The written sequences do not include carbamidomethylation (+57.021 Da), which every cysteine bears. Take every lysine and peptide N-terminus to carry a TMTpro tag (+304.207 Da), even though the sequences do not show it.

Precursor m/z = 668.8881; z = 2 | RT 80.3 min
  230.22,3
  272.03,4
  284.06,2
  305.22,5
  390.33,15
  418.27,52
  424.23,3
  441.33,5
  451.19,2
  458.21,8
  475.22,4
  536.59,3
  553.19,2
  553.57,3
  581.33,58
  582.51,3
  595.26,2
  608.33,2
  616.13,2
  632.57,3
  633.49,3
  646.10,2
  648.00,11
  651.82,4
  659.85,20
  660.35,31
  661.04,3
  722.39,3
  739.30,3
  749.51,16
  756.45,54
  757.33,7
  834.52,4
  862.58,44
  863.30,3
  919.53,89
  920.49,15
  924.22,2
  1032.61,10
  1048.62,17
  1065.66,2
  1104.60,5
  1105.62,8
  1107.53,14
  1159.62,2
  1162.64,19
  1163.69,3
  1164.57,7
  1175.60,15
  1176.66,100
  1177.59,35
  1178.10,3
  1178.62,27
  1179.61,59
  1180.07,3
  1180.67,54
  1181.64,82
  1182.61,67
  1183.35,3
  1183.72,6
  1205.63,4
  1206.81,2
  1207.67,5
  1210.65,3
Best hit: LYPALWNR [0.99]
Formula: C58[13C]7H98N14[15N]2O14 | Mass error: -0.6 ppm | Intensity explained: 41% | Bonds covered: 6 of 7 | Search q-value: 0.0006
Ions assigned:
a1+: 390.33
b1+: 418.27
y3-NH3+: 458.21
y3+: 475.22
b2+: 581.33
b2+ iso1: 582.51
precursor-H2O++: 659.85
b4+: 749.51
y6+: 756.45
y6+ iso1: 757.33
a5+: 834.52
b5+: 862.58
y7+: 919.53
y7+ iso1: 920.49
b6+: 1048.62
b7+: 1162.64
b7+ iso1: 1163.69

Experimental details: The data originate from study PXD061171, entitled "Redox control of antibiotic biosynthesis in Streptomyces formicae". The sample was taken from Streptomyces formicae. Sample details: material: whole-cell biomass; medium: SFM agar; time: 5 days growth. Cleaved with trypsin. Spectra from Orbitrap Eclipse, fragmentation method CID. Expect fragment mass errors of up to 0.5 m/z.